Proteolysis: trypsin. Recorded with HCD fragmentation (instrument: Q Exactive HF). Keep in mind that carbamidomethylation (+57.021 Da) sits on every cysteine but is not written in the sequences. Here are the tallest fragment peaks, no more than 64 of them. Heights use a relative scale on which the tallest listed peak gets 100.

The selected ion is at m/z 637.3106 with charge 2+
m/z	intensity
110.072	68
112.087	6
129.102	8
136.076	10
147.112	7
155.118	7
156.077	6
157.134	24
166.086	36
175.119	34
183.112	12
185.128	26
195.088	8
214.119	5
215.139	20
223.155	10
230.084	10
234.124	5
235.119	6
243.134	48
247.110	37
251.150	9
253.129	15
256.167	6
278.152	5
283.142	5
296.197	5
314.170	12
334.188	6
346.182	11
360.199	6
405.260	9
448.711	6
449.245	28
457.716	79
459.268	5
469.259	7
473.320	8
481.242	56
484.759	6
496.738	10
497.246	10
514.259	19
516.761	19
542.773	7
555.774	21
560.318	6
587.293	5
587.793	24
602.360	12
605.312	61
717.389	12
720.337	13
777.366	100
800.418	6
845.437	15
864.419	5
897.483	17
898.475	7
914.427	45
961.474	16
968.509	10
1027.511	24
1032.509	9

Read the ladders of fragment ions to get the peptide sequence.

The precursor ion at m/z 637.3106 carries charge 2+, so its neutral mass is 1272.607 Da.

y series, reading in from the C-terminus, initial value water plus a proton (19.018):
y1 175.119: +156.101 = R
y3 346.182: +171.063 = a gap that may be G + N (this step gives no order)
y4 459.268: +113.086 = L/I
y5 560.318: +101.050 = T
y6 720.337: +160.019 = C(+57.02)
y7 777.366: +57.029 = G
y8 914.427: +137.061 = H
y9 1027.511: +113.084 = L/I
How far from the last y ion to MH+? 246.10 = a gap that may be M(+15.99) + V (this step gives no order)

b ladder, read from the N-terminal end, beginning with a proton (1.007):
b2 247.110: +246.103 = a gap that may be M(+15.99) + V (this step gives no order)
b3 360.199: +113.089 = L/I
b4 497.246: +137.047 = H

So far the sequence reads [gap 246.103]LHGCTL[gap 171.063]R, with masses in place of the unread parts. Each L may be isoleucine.

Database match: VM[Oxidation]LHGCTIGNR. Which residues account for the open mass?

246.103 Da is VM[Oxidation], whose residues add up to 246.104.
171.063 Da is GN, whose residues add up to 171.064.
The whole peptide comes to 1272.607 Da, against 1272.607 measured.

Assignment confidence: 99%
Fragment annotation: Imm-H = 110.072, Imm-R-NH3 = 112.087, y_1 = 175.119, b_2-CH4SO = 183.112, internal-HG = 195.088, internal-TI = 215.139, internal-LH-CO = 223.155, b_2 = 247.110, internal-LH = 251.150, b_3-CH4SO = 296.197, y_3 = 346.182, b_3 = 360.199, y_8-H2O(2+) = 448.711, y_8(2+) = 457.716, y_4 = 459.268, a_4 = 469.259, b_4 = 497.246, y_9(2+) = 514.259, y_5 = 560.318, prec-CH4SO(2+) = 605.312, y_6 = 720.337, y_7 = 777.366, y_8 = 914.427, y_9 = 1027.511